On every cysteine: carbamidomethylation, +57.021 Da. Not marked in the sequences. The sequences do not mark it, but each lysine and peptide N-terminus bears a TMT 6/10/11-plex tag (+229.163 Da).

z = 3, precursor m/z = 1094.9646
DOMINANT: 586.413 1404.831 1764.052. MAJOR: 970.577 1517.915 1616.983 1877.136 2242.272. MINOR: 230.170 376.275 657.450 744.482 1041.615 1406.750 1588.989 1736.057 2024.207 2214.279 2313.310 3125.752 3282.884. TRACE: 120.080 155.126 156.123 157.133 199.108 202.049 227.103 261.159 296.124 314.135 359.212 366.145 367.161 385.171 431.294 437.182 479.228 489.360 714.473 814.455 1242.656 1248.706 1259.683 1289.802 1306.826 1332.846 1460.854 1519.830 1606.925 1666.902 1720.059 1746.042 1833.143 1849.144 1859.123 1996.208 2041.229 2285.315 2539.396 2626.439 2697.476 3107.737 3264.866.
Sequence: ESKKEDLVFIFW[Dioxidation]APESAPLK
Confidence in the match: 90%
PTMs: dioxidation on W12 | Theoretical neutral mass: 3281.8723 Da | Mass error: -0.1 ppm | Share of listed intensity explained: 92% | Cleavages seen: 15 of 19 | Neutral mass: 3281.872 Da
Fragment matches:
| m/z | ion |
|---|---|
| 1404.831 | b6+ |
| 1764.052 | b9+ |
| 586.413 | y3+ |
| 1616.983 | b8+ |
| 970.577 | y7+ |
| 1877.136 | b10+ |
| 2242.272 | b12+ |
| 1517.915 | b7+ |
| 3282.884 | precursor+ |
| 376.275 | y1+ |
| 1736.057 | a9+ |
| 230.170 | whole tag |
| 2024.207 | b11+ |
| 2313.310 | b13+ |
| 744.482 | y5+ |
| 1588.989 | a8+ |
| 2214.279 | a12+ |
| 657.450 | y4+ |
| 1041.615 | y8+ |
| 1406.750 | y10+ |
| 1849.144 | a10+ |
| 1289.802 | b5+ |
| 1242.656 | y9-NH3+ |
| 1259.683 | y9+ |
| 1746.042 | b9-H2O+ |
| 227.103 | int. PE |
| 2285.315 | a13+ |
| 1666.902 | y12+ |
| 1996.208 | a11+ |
| 2539.396 | b15+ |
| 385.171 | int. APES |
| 1519.830 | y11+ |
| 314.135 | int. PES |
| 489.360 | y2+ |
| 199.108 | int. PE-CO |
| 366.145 | int. FW[Dioxidation] |
| 437.182 | int. FW[Dioxidation]A |
| 359.212 | b1+ |
| 2626.439 | b16+ |
| 296.124 | int. PES-H2O |
| 2697.476 | b17+ |
| 479.228 | int. IFW[Dioxidation] |
| 1859.123 | b10-H2O+ |
| 261.159 | int. FI |
| 120.080 | imm. F |

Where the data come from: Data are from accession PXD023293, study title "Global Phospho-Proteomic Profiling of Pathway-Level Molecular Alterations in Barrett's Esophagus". The sample comes from Homo sapiens. Sample details: material: esophageal biopsy; multiplexed: Barrett's esophagus, paired adjacent normal and non-Barrett's control biopsies. Digest: trypsin. Measured on Q Exactive HF-X. Multiply charged fragments may be listed at their singly charged m/z, since the data were charge-deconvoluted.